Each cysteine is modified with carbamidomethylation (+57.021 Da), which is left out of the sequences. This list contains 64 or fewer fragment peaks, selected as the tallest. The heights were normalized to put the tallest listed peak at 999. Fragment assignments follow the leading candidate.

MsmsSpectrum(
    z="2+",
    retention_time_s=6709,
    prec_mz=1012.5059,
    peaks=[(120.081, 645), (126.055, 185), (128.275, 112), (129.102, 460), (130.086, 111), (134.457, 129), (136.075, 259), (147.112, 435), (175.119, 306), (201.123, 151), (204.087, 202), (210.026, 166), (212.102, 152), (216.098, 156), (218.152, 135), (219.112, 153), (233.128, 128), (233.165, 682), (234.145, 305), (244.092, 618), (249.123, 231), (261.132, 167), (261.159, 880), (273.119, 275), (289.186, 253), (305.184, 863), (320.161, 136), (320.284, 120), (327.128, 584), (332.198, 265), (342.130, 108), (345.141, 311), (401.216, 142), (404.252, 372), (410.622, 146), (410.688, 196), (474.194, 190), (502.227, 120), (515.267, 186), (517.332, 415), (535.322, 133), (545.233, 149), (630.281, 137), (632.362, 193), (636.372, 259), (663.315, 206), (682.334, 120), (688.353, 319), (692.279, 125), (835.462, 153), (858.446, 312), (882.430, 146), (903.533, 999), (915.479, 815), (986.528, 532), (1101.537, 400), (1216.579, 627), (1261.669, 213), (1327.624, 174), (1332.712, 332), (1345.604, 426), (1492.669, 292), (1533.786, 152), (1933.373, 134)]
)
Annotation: [(147.11, "y1 +K"), (218.15, "y2 +A"), (289.19, "y3 +A"), (535.32, "y5 +FV"), (636.37, "y6 +T"), (903.53, "y9 +PGI"), (1261.67, "y12 +TEQ"), (1332.71, "y13 +A"), (244.09, "b2 +DQ"), (345.14, "b3 +T"), (692.28, "b6 +FAE"), (129.10, "y1-18"), (130.09, "y1-17"), (201.12, "y2-17"), (882.43, "y17-17^2"), (327.13, "b3-18"), (474.19, "b4-18"), (545.23, "b5-18"), (216.10, "a2"), (320.16, "int(TFA)"), (120.08, "immonium F")]
Possible identities:
1. DQTFAEATEQPGITFVAAK 99%
Calculated mass: 2022.9898 Da; Matched intensity: 35%; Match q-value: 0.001; Protein match: Peptidase A1 domain-containing protein (DPMN_011432, A0A9D4S1U7); Protein positions: 156-174; Neutral mass: 2022.997 Da

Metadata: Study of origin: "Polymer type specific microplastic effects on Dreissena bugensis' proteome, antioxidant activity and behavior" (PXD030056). The sample comes from Dreissena rostriformis bugensis. Sample conditions: material: digestive gland. Cleaved with trypsin. Spectra from Q Exactive HF-X.